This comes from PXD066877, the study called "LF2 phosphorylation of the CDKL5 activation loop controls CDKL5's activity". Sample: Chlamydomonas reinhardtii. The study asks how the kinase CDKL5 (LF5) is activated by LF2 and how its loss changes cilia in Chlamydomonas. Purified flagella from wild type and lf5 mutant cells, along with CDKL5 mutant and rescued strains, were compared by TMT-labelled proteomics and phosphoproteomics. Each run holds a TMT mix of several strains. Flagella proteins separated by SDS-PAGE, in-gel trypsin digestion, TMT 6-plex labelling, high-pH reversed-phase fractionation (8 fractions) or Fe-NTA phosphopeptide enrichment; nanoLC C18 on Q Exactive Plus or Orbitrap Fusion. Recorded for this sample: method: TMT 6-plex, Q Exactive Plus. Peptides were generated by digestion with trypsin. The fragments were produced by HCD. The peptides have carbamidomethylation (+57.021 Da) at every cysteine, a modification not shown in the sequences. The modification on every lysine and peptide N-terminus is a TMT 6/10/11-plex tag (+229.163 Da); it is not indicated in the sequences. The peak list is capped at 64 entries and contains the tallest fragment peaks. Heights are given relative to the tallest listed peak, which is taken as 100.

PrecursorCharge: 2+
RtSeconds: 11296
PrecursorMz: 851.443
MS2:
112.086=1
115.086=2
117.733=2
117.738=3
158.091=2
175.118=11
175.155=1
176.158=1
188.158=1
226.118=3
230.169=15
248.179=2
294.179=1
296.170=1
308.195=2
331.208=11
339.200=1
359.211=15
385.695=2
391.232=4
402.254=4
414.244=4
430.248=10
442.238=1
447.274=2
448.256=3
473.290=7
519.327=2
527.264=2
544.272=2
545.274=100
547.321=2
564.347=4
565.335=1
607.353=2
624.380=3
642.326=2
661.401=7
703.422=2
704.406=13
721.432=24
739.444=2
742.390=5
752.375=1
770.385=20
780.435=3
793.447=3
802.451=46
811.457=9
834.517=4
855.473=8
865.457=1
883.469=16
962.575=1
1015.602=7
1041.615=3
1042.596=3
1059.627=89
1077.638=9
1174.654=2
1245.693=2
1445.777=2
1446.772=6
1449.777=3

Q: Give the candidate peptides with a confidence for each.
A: EADPQLPPLT[Phospho]GVR, probability 0.99

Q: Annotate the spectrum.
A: 112.086 immonium R-NH3 | 158.091 y1-NH3+ | 175.118 y1+ | 226.118 internal PQ | 230.169 tag ion | 308.195 internal LPP | 331.208 y3+ | 339.200 internal PQL | 359.211 b1+ | 402.254 a2+ | 414.244 y4-H3PO4+ | 430.248 b2+ | 527.264 b3-H2O+ | 545.274 b3+ | 624.380 y6-H3PO4+ | 642.326 b4+ | 721.432 y7-H3PO4+ | 742.390 a5+ | 752.375 b5-H2O+ | 770.385 b5+ | 802.451 precursor-H3PO4++ | 834.517 y8-H3PO4+ | 855.473 a6+ | 865.457 b6-H2O+ | 883.469 b6+ | 962.575 y9-H3PO4+ | 1059.627 y10-H3PO4+ | 1174.654 y11-H3PO4+ | 1245.693 y12-H3PO4+